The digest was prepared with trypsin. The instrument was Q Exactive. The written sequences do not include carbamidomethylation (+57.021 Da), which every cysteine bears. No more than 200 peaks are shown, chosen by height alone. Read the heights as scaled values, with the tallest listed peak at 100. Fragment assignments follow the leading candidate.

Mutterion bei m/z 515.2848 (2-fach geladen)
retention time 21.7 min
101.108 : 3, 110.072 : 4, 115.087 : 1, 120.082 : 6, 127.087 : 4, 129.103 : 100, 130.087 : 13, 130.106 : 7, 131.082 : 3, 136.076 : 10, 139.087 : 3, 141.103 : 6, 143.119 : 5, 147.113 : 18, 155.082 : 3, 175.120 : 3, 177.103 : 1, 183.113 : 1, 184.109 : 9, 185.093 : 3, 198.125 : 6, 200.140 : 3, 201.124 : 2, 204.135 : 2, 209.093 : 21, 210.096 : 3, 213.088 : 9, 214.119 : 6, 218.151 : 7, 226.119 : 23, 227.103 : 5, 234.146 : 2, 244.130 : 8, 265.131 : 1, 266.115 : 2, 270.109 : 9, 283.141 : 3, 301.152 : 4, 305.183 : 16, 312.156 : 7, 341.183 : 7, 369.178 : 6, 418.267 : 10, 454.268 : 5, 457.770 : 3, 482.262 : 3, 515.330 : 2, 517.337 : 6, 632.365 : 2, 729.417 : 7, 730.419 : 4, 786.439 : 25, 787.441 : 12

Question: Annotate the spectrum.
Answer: 101.11 immonium K, 129.10 y1-H2O, 130.09 y1-NH3, 130.11 y1-H2O iso1, 147.11 y1, 200.14 y2-H2O, 201.12 y2-NH3, 218.15 y2, 226.12 b2-H2O, 227.10 b2-NH3, 244.13 b2, 270.11 internal GPD, 283.14 b3-H2O, 301.15 b3, 305.18 y3, 312.16 internal PDV, 369.18 internal GPDV, 418.27 y4, 457.77 y9 2+, 517.34 y5, 632.37 y6, 729.42 y7, 730.42 y7 iso1, 786.44 y8, 787.44 y8 iso1

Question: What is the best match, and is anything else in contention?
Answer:
1. DKGPDVLSAK (prob. 99%)

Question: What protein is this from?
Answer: Inter-alpha-trypsin inhibitor heavy chain 4 (ITIH4, A0A3Q2H3F6), residues 575 to 584.